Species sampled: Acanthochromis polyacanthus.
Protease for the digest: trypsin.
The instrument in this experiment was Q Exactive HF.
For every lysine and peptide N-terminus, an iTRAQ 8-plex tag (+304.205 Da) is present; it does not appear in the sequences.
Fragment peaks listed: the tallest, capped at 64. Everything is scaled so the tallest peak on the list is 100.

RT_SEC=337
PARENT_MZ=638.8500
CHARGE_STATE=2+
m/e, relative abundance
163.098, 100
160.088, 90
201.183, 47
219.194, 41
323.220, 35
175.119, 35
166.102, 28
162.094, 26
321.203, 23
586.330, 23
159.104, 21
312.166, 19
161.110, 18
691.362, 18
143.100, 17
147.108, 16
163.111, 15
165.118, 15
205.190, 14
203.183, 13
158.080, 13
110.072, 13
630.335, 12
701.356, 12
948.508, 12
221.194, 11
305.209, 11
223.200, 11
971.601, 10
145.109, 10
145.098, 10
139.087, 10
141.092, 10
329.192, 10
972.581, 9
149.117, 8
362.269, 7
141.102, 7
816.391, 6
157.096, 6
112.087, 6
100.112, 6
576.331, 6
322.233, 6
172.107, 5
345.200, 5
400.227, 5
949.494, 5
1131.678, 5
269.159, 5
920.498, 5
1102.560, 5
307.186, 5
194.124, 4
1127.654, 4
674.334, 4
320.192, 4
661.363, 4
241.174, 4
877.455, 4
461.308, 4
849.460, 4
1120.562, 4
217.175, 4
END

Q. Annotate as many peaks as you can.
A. imm(R-NH3) 112.087, y1 175.119, tag ion 305.209, y3-NH3 312.166, y3 329.192, y4 400.227, b1 461.308, b2 576.331, y6 586.330, parent-NH3++ 630.335, b3-NH3 674.334, b3 691.362, y7 701.356, y8 816.391, b5 877.455, b6 948.508, b8 1102.560

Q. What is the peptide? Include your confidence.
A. RDDSVAPGR
Est. probability: 0.99

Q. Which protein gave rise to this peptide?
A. Hephaestin (A0A3Q1GL81), residues 149 to 157.

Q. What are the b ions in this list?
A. b1, b2, b3, b5, b6 and b8.

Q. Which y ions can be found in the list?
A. y1, y3, y4, y6, y7 and y8.

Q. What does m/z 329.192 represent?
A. m/z 329.192 is due to y3, that is, the last 3 residues (PGR), charge 1+.